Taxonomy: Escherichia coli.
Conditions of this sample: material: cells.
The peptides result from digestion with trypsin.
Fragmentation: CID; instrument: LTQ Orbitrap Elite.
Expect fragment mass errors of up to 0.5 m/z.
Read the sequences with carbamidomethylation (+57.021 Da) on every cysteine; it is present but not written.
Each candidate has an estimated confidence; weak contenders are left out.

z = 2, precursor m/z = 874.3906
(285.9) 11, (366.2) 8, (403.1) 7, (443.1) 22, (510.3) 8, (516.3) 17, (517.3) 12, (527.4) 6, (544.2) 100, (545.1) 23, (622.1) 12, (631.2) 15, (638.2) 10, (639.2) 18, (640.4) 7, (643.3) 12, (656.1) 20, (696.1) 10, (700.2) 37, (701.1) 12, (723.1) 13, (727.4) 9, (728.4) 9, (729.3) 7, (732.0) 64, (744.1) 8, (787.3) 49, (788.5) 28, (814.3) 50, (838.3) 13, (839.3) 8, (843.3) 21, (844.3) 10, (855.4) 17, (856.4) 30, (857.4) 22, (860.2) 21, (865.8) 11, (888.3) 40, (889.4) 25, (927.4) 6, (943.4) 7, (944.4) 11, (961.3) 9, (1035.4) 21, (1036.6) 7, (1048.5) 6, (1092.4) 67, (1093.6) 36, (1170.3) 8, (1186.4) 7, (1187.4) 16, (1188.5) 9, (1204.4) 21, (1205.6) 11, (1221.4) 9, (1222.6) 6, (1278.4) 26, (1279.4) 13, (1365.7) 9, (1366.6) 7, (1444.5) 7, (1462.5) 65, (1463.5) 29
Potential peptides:
#1 NGNPSGEGFTSGVTNN[Ammonia-loss]GR (confidence 35%)
#2 NGNPSGEGFTSGVTN[Ammonia-loss]NGR (confidence 35%)
The fragments leave the site open.
Observed mass: 1746.767 Da
Ion assignments (top candidate): b3 at 285.9 | b4-NH3 at 366.2 | y4 at 443.1 | y5 at 544.2 | y5 isotope at 545.1 | b7-H2O at 638.2 | b7-NH3 at 639.2 | b7-NH3 isotope at 640.4 | y6 at 643.3 | b7 at 656.1 | b8-NH3 at 696.1 | y7 at 700.2 | y7 isotope at 701.1 | y15++ at 732.0 | y8 at 787.3 | b9-NH3 at 843.3 | b9-NH3 isotope at 844.3 | b9 at 860.2 | y9 at 888.3 | y9 isotope at 889.4 | b10-H2O at 943.4 | b10 at 961.3 | y10 at 1035.4 | b11 at 1048.5 | y11 at 1092.4 | b13-H2O at 1186.4 | b13-NH3 at 1187.4 | b13-NH3 isotope at 1188.5 | b13 at 1204.4 | b13 isotope at 1205.6 | y12 at 1221.4 | y13 at 1278.4 | y13 isotope at 1279.4 | y15-H2O at 1444.5 | y15 at 1462.5 | y15 isotope at 1463.5